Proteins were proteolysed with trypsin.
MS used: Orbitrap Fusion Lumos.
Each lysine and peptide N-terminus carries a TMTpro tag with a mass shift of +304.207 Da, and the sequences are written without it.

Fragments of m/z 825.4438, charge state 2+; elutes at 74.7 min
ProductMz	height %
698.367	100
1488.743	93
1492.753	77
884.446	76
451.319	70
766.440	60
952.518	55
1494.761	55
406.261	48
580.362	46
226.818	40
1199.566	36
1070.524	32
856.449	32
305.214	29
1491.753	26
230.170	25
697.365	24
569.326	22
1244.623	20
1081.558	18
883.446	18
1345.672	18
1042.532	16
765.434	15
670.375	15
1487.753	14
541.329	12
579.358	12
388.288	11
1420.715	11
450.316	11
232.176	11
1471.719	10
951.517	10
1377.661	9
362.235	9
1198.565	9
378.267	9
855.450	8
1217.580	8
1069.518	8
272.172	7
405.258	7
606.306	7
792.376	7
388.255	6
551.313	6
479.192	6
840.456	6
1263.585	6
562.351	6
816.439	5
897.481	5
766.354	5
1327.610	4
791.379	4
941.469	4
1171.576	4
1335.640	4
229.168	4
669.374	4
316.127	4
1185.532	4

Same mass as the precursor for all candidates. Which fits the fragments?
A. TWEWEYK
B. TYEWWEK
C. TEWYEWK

Which one? B, TYEWWEK. Totals of matched b and y ions: 4 for A, 12 for B and 6 for C.

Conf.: 99%
Peak annotations: 305.214 (whole tag), 316.127 (int. EW), 378.267 (a1), 406.261 (b1), 451.319 (y1), 479.192 (int. YEW), 541.329 (a2), 551.313 (b2-H2O), 562.351 (y2-H2O), 569.326 (b2), 580.362 (y2), 670.375 (a3), 698.367 (b3), 766.440 (y3), 816.439 (prec-H2O++), 856.449 (a4), 884.446 (b4), 952.518 (y4), 1042.532 (a5), 1070.524 (b5), 1081.558 (y5), 1171.576 (a6), 1199.566 (b6), 1244.623 (y6)